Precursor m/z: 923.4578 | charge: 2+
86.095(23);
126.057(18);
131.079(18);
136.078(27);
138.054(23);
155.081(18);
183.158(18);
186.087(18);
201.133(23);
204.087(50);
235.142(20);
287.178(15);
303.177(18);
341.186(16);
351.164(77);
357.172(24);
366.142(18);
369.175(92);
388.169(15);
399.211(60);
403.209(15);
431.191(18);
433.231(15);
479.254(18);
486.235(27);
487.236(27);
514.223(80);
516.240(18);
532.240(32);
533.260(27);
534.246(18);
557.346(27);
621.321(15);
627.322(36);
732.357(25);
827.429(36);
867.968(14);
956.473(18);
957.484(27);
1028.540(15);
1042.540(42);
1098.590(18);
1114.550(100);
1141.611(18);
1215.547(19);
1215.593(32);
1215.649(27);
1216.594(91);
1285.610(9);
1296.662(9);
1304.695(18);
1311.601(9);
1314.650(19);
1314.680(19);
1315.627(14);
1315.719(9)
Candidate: (pyro)-QVGTYVTSAESLLDSHR (high, 90%)
Modified residues: cyclisation to pyroglutamate on the N-terminus
Calculated monoisotopic mass: 1844.8905 Da
Backbone bonds with an ion: 8 of 16
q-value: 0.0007
Measured neutral mass: 1844.901 Da
Order not shown by the fragments: Q1-T4, S8-A9, S11-L12, L13-D14, S15-R17
Fragment matches:
| m/z | ion |
|---|---|
| 86.095 | L/I immonium |
| 136.078 | Y immonium |
| 351.164 | b4-H2O |
| 369.175 | b4 |
| 399.211 | y3 |
| 514.223 | b5-H2O |
| 532.240 | b5 |
| 627.322 | y5 |
| 732.357 | b7 |
| 827.429 | y7 |
| 956.473 | y8 |
| 1114.550 | y10 |
| 1215.593 | y11 |
| 1296.662 | y12-H2O |
| 1314.650 | y12 |
| 1315.627 | b13-NH3 |

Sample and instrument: Sample organism: Schistosoma haematobium. Digestion protease: trypsin. Note that the instrument was TripleTOF 5600.